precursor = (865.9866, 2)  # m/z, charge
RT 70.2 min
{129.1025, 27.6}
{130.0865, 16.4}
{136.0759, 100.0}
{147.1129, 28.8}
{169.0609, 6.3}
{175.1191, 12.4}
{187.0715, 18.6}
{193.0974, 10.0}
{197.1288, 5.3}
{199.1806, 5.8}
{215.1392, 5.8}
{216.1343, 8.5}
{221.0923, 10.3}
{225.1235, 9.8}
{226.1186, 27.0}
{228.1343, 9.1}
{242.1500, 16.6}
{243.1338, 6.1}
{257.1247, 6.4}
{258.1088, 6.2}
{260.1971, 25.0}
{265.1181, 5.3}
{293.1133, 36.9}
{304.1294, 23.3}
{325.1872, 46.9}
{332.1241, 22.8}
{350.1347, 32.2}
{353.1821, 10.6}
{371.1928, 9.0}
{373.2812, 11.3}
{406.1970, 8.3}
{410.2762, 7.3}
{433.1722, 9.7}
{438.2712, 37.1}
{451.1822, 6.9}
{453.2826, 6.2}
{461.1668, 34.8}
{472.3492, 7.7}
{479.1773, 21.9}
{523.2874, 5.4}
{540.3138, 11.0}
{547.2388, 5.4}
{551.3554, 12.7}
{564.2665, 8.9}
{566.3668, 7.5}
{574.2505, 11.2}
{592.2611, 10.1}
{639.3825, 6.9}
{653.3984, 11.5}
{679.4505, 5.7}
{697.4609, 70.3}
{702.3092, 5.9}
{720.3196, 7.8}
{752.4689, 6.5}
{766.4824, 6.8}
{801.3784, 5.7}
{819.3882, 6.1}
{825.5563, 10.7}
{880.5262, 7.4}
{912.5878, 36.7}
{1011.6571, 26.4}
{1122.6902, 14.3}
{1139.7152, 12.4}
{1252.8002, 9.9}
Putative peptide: EGYELQVSKPQVIIK
Posterior probability: 99%
PTMs: none | Cleavages seen: 12 of 14 | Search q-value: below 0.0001 | Observed mass: 1729.959 Da | Order not shown by the fragments: E1-G2, P10-Q11
Peak annotations: Y immonium = 136.0759, y6 = 697.4609, internal PQV = 325.1872, internal PQVI = 438.2712, internal YE = 293.1133, y8 = 912.5878, b4-H2O = 461.1668, b3 = 350.1347, y1 = 147.1129, y1-H2O = 129.1025, internal PQ = 226.1186, y9 = 1011.6571, y2 = 260.1971, b3-H2O = 332.1241, b4 = 479.1773, b2 = 187.0715, internal LQ = 242.1500, y1-NH3 = 130.0865, y10-NH3 = 1122.6902, internal PQVII = 551.3554, y10 = 1139.7152, y3 = 373.2812, b5-H2O = 574.2505, y7 = 825.5563, internal ELQ-H2O = 353.1821, internal GY = 221.0923, b5 = 592.2611, internal GY-CO = 193.0974, y11 = 1252.8002, internal EL-H2O = 225.1235, internal QV = 228.1343, internal ELQ = 371.1928, a5 = 564.2665, internal SK = 216.1343, internal YEL = 406.1970, b6 = 720.3196, y4 = 472.3492, a4 = 451.1822, b2-H2O = 169.0609, internal KPQV = 453.2826, b7 = 819.3882, internal EL = 243.1338, b6-H2O = 702.3092, internal EL-CO = 215.1392, b7-H2O = 801.3784, internal YE-CO = 265.1181

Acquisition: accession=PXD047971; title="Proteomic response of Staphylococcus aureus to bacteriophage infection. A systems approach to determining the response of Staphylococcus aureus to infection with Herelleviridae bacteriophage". The sample was taken from Staphylococcus aureus. Sample details: strain: SA191REV (sequence type 239); material: cells; medium: LB. Digestion enzyme: trypsin. The data come from Q Exactive HF.